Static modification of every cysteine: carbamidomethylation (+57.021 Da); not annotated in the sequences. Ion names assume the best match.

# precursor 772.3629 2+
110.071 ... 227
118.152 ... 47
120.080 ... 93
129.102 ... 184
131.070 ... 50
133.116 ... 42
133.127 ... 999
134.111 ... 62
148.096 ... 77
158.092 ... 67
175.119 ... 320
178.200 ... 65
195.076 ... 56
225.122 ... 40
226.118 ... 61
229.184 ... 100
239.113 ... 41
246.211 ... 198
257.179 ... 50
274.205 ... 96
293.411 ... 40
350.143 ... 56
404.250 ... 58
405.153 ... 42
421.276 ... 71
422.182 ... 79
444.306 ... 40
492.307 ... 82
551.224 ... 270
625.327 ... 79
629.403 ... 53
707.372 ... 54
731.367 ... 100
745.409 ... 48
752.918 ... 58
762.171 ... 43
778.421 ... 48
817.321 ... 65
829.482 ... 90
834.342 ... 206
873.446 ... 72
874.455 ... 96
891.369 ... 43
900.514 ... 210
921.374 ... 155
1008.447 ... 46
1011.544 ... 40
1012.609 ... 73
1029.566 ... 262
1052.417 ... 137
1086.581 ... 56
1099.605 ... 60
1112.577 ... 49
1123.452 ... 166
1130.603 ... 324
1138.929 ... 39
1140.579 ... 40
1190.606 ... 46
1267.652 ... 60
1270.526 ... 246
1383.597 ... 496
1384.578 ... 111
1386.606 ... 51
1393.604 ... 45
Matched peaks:
a1: 133.127
y12: 1383.597
y1: 175.119
y4: 551.224
y11: 1270.526
y7: 834.342
a2: 246.211
y10: 1123.452
y8: 921.374
y9: 1052.417
b2: 274.205
imm(F): 120.080
b4: 492.307
y3: 422.182
b3: 421.276
y1-NH3: 158.092
y7-NH3: 817.321
b3-NH3: 404.250
b2-NH3: 257.179
y3-NH3: 405.153
Proposed peptides:
1) [Dimethyl:2H(4)]-QLFAMSPADECSR, probability 90%
PTMs: a deuterated dimethyl label on the N-terminus
Formula: C64H98[2H]4N18O22S2
Calculated mass: 1542.7109 Da
Precursor mass error: +0.3 ppm
Intensity explained: 53%
Cleavages seen: 9 of 12
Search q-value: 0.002
Protein match: Transmembrane protein 178B (Tmem178b, A0A5F8MQ13)
Residues: 87-99
Organism: Mus musculus
Observed mass: 1542.711 Da
Residues whose order the peaks leave open: P7-D9, C11-S12

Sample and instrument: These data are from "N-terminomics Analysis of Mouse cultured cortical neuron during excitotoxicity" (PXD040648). In terms of species, the sample is from Mus musculus. RIPA lysates, acetone precipitation, reduction/alkylation, light/heavy formaldehyde dimethylation, 1:1 mixing, trypsin digestion, polyglycerol-aldehyde negative selection of N-terminal peptides (TAILS), SDB-RPS desalting, fractionation, LC-MS/MS on LTQ-Orbitrap. Recorded for this sample: strain: C57BL/6; material: primary cortical neurons (embryonic, 7 days in vitro); medium: neurobasal medium with B27; extract: N-terminal peptide enrichment (TAILS); fraction: fraction 1. Digested with trypsin. Instrument = LTQ Orbitrap; fragmentation = HCD.